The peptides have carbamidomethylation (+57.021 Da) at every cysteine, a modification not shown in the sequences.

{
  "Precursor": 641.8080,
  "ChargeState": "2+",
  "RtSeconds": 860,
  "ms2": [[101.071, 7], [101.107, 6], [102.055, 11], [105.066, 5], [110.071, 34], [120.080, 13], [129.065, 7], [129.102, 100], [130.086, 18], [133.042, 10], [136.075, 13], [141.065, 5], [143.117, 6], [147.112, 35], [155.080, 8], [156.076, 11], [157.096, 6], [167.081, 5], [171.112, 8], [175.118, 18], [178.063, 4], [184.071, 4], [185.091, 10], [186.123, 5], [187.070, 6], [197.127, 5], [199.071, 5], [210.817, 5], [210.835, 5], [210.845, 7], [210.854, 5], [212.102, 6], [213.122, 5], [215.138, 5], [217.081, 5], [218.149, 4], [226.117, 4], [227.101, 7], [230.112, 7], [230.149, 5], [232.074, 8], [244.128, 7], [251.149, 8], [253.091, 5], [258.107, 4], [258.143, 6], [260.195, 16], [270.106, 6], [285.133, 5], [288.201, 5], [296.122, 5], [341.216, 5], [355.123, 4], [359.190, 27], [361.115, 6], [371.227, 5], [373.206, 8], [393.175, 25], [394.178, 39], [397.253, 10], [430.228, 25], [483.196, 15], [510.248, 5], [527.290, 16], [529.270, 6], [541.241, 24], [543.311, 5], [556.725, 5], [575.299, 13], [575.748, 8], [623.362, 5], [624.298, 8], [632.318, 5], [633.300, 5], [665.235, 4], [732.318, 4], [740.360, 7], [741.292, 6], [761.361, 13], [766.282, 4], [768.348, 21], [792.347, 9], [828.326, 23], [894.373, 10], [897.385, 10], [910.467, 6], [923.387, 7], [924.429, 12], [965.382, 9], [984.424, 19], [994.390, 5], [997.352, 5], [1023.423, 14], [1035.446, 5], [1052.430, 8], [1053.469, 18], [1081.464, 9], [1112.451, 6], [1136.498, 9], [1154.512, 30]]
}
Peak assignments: 147.11 = y1, 260.20 = y2, 575.30 = y5, 761.36 = y7, 924.43 = y8, 1053.47 = y9, 1154.51 = y10, 230.15 = b2, 359.19 = b3, 894.37 = b8, 1023.42 = b9, 1136.50 = b10, 129.10 = y1-H2O, 130.09 = y1-NH3, 371.23 = y3-H2O, 1035.45 = y9-H2O, 213.12 = b2-NH3, 101.11 = a1, 633.30 = precursor-NH3++, 258.11 = int GEA, 102.06 = E immonium, 136.08 = Y immonium
Best match: KTEYGEADEIK 99%
Share of listed intensity explained: 36%
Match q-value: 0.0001
Measured neutral mass: 1281.601 Da
Stretches of unproven order: G5-E6, A7-D8

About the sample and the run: Species of origin: Actinia fragacea. Sample conditions: extract: SDT buffer protein extract, trypsin digest. Digestion was done with trypsin. Fragmentation by HCD; spectra measured on Q Exactive HF.